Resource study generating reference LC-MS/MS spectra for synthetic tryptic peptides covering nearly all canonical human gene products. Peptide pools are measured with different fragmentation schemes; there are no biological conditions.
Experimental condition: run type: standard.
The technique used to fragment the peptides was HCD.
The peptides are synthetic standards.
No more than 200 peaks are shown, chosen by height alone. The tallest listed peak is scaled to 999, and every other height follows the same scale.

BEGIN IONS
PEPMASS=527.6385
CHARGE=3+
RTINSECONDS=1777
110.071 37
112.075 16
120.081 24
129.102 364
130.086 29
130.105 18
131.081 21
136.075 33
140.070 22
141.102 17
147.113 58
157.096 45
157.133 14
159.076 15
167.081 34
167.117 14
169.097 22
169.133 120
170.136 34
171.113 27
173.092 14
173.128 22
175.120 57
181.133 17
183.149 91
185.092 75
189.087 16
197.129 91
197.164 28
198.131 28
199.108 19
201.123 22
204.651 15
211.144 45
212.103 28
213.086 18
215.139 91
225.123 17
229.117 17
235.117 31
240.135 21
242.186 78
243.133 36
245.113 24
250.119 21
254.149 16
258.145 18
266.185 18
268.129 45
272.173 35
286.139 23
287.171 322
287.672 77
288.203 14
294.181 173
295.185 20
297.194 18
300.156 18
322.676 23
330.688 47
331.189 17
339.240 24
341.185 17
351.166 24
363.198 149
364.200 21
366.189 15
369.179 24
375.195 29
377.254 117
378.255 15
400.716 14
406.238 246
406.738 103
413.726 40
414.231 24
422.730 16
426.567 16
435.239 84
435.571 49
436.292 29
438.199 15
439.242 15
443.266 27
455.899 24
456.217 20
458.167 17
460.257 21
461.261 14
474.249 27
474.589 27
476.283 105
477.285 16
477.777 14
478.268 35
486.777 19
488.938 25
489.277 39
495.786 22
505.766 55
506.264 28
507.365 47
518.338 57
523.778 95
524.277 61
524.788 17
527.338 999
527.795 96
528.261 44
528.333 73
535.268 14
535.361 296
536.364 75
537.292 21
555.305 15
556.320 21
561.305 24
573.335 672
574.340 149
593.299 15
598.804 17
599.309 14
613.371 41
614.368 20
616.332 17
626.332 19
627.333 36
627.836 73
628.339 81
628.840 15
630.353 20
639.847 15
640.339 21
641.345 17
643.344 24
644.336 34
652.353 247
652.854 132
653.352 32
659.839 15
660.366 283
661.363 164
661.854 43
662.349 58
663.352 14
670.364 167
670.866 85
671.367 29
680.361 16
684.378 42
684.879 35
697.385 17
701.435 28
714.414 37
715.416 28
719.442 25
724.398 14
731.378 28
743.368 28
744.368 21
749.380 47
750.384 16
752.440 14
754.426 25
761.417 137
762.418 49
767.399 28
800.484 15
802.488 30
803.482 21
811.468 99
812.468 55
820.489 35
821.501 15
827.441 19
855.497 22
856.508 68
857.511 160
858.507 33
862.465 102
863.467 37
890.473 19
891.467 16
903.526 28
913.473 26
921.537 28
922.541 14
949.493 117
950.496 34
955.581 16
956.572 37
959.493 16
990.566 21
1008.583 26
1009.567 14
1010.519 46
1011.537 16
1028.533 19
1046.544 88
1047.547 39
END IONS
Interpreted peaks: internal PS-CO 157.096; internal PS-H2O 167.081; internal PV-CO 169.133; internal PV-CO M+1 170.136; internal IS-CO 173.128; y1 175.120; internal IP-CO 183.149; internal PS 185.092; internal ST 189.087; internal PV 197.129; internal PV M+1 198.131; internal IS 201.123; internal IP 211.144; b2 242.186; internal PST-H2O 268.129; internal PST 286.139; y5++ 287.171; y5++ M+1 287.672; internal PPV 294.181; internal PPV M+1 295.185; y6++ 330.688; y6++ M+1 331.189; b3 339.240; y3 363.198; y3 M+1 364.200; y8-H2O++ 422.730; b4 436.292; y4 476.283; y4 M+1 477.285; internal PPVPS 478.268; b10-H2O++ 495.786; a5 507.365; b5-NH3 518.338; y10++ 523.778; y10++ M+1 524.277; b5 535.361; b5 M+1 536.364; y5 573.335; y5 M+1 574.340; y6-NH3 643.344; y6 660.366; y13-NH3++ 661.854; y13++ 670.364; y13++ M+1 670.866; y13++ M+2 671.367; b7-H2O 701.435; b7 719.442; y7 761.417; y7 M+1 762.418; b8-H2O 802.488; b8 820.489; y8 862.465; y8 M+1 863.467; b9-H2O 903.526; b9 921.537; b9 M+1 922.541; y9 949.493; y9 M+1 950.496; b10-H2O 990.566; b10 1008.583; y10-H2O 1028.533; y10 1046.544; y10 M+1 1047.547
Shortlist:
  KIPPVPSTTSPISTR | very strong, 99%
PTMs: none
Theoretical neutral mass: 1579.8934 Da
Matched intensity: 44%
Measured neutral mass: 1579.894 Da
Residues whose order the peaks leave open: K1-I2, S13-T14